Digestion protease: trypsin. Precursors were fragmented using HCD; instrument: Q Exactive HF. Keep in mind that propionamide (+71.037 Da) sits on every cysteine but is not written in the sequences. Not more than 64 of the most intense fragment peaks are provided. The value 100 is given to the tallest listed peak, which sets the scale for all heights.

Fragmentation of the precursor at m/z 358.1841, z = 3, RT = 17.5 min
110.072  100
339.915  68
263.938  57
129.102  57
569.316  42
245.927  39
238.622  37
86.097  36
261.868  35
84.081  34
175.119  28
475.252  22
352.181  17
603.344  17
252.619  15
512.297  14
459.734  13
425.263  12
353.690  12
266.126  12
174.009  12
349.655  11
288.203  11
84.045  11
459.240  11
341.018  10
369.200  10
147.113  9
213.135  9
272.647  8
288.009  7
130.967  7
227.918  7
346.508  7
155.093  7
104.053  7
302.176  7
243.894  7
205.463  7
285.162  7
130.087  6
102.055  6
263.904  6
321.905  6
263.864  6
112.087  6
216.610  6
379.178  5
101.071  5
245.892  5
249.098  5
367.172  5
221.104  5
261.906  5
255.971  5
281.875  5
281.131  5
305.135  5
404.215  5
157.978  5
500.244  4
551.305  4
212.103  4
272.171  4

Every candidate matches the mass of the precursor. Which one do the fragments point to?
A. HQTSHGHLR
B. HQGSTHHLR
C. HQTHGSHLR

C, sequence HQTHGSHLR. Compare the matched b and y ions: 8 for A, 6 for B and 13 for C.

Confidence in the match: 0.99
Peak assignments: 84.05 imm(Q-NH3), 86.10 imm(L/I), 101.07 imm(Q), 110.07 imm(H), 112.09 imm(R-NH3), 175.12 y1, 213.14 y3++, 249.10 b2-NH3, 252.62 b4++, 266.13 b2, 281.13 b5++, 285.16 y5++, 288.20 y2, 352.18 p-H2O+++, 353.69 y6++, 367.17 b3, 404.22 y7++, 425.26 y3, 459.24 y8-H2O++, 459.73 y8-NH3++, 512.30 y4, 551.31 y5-H2O, 569.32 y5